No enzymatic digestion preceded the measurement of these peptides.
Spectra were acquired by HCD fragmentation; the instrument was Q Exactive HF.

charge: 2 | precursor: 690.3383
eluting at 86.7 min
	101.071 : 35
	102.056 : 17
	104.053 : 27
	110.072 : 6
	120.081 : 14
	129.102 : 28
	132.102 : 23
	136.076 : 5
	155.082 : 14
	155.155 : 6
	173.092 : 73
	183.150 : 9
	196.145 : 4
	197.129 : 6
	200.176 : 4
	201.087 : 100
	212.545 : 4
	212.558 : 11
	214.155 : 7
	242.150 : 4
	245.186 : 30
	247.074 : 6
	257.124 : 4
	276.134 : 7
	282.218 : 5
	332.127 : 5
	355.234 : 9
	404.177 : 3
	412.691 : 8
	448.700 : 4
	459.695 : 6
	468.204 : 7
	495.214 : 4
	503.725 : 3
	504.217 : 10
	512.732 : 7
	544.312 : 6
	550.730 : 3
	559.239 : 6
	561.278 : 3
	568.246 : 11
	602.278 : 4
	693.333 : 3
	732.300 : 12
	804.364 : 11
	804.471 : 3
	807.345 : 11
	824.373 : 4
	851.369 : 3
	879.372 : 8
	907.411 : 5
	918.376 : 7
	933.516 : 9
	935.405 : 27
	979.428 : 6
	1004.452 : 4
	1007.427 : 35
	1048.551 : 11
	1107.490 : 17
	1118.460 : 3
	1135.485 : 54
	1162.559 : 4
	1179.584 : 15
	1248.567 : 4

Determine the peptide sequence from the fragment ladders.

Precursor (2+) at m/z 690.3383: neutral mass 1378.662 Da.

With water plus a proton (19.018) as the starting point, the y ladder from the C-terminus reads:
y1 132.102: +113.084 = L/I
y2 245.186: +113.084 = L/I
y(n) 804.471: +559.285 = an unresolved gap
y(n) 933.516: +129.045 = E
y(n) 1048.551: +115.035 = D
y(n) 1179.584: +131.033 = M
Difference between MH+ and the last y ion: 200.09 = maybe A + E; order not shown

With a proton (1.007) as the starting point, the b ladder from the N-terminus reads:
b2 201.087: +200.080 = maybe A + E, or C + P; order not shown
b3 332.127: +131.040 = M
b(n) 732.300: +400.173 = an unresolved gap
b(n) 879.372: +147.072 = F
b(n) 1007.427: +128.055 = Q
b(n) 1135.485: +128.058 = Q
b(n) 1248.567: +113.082 = L/I
Final b -> MH+ less water: 113.09 = L/I

b 732.300 plus y 804.471 differs from the neutral mass plus two protons by 156.09 = R

From these steps alone: <200.080>MDERFQQLL. Read L as L or I.

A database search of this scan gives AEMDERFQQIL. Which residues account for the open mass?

200.080 Da is AE, whose residues add up to 200.080.
Calculated mass 1378.655 Da; observed 1378.662 Da.

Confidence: 99%
Identified fragments: 101.071 [imm Q], 102.056 [imm E], 104.053 [imm M], 120.081 [imm F], 132.102 [y1], 173.092 [a2], 201.087 [b2], 214.155 [QI-CO internal], 242.150 [QI internal], 245.186 [y2], 247.074 [MD internal], 257.124 [QQ internal], 276.134 [FQ internal], 332.127 [b3], 355.234 [y3-H2O], 495.214 [b8-H2O++], 504.217 [b8++], 559.239 [b9-H2O++], 561.278 [ERFQ internal], 568.246 [b9++], 732.300 [b6], 804.471 [y6], 851.369 [a7], 879.372 [b7], 933.516 [y7], 979.428 [a8], 1007.427 [b8], 1048.551 [y8], 1107.490 [a9], 1118.460 [b9-NH3], 1135.485 [b9], 1162.559 [y9-NH3], 1179.584 [y9], 1248.567 [b10]